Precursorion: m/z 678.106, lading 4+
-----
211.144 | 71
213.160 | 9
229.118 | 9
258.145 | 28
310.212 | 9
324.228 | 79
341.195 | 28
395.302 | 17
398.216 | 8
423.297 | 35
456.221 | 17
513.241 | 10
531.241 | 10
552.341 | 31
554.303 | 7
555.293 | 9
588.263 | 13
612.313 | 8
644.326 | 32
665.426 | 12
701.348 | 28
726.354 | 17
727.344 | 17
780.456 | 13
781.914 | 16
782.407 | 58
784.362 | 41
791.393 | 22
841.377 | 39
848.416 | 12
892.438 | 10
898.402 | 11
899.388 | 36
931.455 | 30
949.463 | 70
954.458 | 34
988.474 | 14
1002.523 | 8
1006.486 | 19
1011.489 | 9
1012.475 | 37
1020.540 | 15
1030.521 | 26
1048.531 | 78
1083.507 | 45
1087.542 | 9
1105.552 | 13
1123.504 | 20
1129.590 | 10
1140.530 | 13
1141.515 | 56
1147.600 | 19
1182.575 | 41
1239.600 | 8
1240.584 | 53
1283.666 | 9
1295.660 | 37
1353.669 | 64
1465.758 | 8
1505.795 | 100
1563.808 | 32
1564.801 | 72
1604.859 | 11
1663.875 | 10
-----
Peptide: SKGEE[Carbamidomethyl]LFTGVVPILVELDGDVNGHK (confidence 0.15) / SKGE[Carbamidomethyl]ELFTGVVPILVELDGDVNGHK (confidence 0.15) / SKGEELFTGVVPILVE[Carbamidomethyl]LDGDVNGHK (confidence 0.10)
Measured neutral mass: 2708.395 Da
Ions assigned, taking the likeliest candidate: int. TGV = 258.15, int. VPI = 310.21, int. PIL = 324.23, y3 = 341.20, int. VPIL = 423.30, int. PILVE = 552.34, y5 = 554.30, b5 = 588.26, int. PILVEL = 665.43, b6 = 701.35, y7 = 726.35, y8 = 841.38, b7 = 848.42, b8-H2O = 931.46, b8 = 949.46, y9 = 954.46, b9-H2O = 988.47, b9 = 1006.49, y10 = 1083.51, b10-H2O = 1087.54, b10 = 1105.55, y11 = 1182.58, b12-H2O = 1283.67, y12 = 1295.66, y14 = 1505.80, y15 = 1604.86

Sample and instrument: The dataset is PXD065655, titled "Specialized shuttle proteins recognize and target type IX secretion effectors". The sample was obtained from Flavobacterium johnsoniae. Sample details: strain: CJ1827 (streptomycin-resistant derivative of ATCC 17061); material: cell lysate; medium: Casitone Yeast Extract (CYE); extract: anti-GFP co-immunoprecipitation after DSSO cross-linking. Protein cleavage by trypsin. Instrument: Q Exactive Plus. Note that fragments of known charge are reported as if singly charged.